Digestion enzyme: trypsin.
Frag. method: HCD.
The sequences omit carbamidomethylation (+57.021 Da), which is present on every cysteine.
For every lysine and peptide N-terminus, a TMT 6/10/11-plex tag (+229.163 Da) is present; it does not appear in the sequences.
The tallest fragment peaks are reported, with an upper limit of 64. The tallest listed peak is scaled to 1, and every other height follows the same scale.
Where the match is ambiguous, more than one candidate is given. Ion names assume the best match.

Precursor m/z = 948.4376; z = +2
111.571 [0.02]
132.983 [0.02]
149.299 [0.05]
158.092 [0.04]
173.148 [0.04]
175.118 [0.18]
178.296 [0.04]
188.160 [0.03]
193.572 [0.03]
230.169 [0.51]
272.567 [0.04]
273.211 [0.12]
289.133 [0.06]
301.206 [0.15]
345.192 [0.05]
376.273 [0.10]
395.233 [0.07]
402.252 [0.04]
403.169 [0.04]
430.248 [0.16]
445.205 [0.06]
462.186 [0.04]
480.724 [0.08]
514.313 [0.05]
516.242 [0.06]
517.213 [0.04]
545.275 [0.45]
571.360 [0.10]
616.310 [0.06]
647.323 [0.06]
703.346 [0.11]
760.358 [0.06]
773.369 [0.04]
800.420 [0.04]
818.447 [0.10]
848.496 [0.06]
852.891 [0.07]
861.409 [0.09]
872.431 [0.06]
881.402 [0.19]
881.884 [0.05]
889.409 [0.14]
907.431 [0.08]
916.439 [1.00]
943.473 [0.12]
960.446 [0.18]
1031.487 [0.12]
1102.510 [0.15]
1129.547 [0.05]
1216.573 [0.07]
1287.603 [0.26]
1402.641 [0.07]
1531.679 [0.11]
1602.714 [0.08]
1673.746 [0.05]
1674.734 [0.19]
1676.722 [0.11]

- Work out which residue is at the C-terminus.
  R = arginine.

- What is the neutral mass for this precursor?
  1894.861 Da, which is the difference m/z − 1.00728 multiplied by 2.

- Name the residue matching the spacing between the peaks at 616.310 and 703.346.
  The gap amounts to 87.036; the matching residue is serine (S) at residue mass 87.032.

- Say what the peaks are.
  175.118 y1 | 647.323 y5 | 301.206 b1 | 430.248 b2 | 545.275 b3 | 616.310 b4 | 703.346 b5 | 760.358 b6 | 889.409 b7 | 960.446 b8 | 1031.487 b9 | 1102.510 b10 | 158.092 y1-NH3 | 289.133 y2-NH3 | 403.169 y3-NH3 | 517.213 y4-NH3 | 872.431 y8-CH4SO | 943.473 y9-CH4SO | 1216.573 y12-CH4SO | 1287.603 y13-CH4SO | 1531.679 y15-CH4SO | 273.211 a1 | 402.252 a2 | 861.409 a7 | 916.439 parent-CH4SO^2 | 230.169 cleaved tag

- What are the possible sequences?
  AEDASGEAAAM(ox)LNNMR
ID confidence: confident

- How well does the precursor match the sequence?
  The m/z calculates to 948.4431, so the error is -5.8 ppm.

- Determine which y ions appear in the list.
  y1 and y5.

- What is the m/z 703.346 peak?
  You are looking at b5 at m/z 703.346, which corresponds to the first 5 residues (AEDAS), charge 1+.

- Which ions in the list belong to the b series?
  b1, b2, b3, b4, b5, b6, b7, b8, b9 and b10.